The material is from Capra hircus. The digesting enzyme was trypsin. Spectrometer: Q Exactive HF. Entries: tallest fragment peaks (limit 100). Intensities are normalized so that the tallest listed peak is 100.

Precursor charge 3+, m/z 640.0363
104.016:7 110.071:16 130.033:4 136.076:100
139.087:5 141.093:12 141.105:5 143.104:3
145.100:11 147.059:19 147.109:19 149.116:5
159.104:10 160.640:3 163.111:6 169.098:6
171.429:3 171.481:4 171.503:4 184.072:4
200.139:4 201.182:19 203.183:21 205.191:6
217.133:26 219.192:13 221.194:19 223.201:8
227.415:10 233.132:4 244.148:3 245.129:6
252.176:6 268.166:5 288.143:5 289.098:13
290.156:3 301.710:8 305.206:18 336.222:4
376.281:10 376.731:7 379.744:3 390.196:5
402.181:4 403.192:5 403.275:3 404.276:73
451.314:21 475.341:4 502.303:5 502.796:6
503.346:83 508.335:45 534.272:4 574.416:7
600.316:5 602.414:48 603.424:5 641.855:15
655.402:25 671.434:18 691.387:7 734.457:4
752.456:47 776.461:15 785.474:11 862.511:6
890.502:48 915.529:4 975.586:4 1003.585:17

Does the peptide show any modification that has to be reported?
Yes. On the peptide: an iTRAQ 8-plex tag on the N-terminus, propionamide on C4 and an iTRAQ 8-plex tag on K11.

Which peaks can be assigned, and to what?
| m/z | ion |
|---|---|
| 136.076 | immonium Y |
| 217.133 | int. PF-CO |
| 245.129 | int. PF |
| 376.281 | a1+ |
| 376.731 | y4++ |
| 402.181 | int. C[+71.0371]NL |
| 404.276 | b1+ |
| 451.314 | y1+ |
| 503.346 | b2+ |
| 508.335 | y2+ |
| 574.416 | a3+ |
| 602.414 | b3+ |
| 655.402 | y3+ |
| 752.456 | y4+ |
| 776.461 | b4+ |
| 862.511 | a5+ |
| 890.502 | b5+ |
| 975.586 | a6+ |
| 1003.585 | b6+ |

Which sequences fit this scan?
[+304.2054]-VVVC[+71.0371]NLYPFGK[+304.2054] [0.90]

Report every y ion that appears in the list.
y1, y2, y3 and y4.

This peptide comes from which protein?
Bifunctional purine biosynthesis protein ATIC (ATIC, A0A452F6I8), residues 98 to 108.

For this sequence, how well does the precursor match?
Theoretical m/z = 640.0409, thus error = -7.1 ppm.

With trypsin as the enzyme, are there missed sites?
Zero.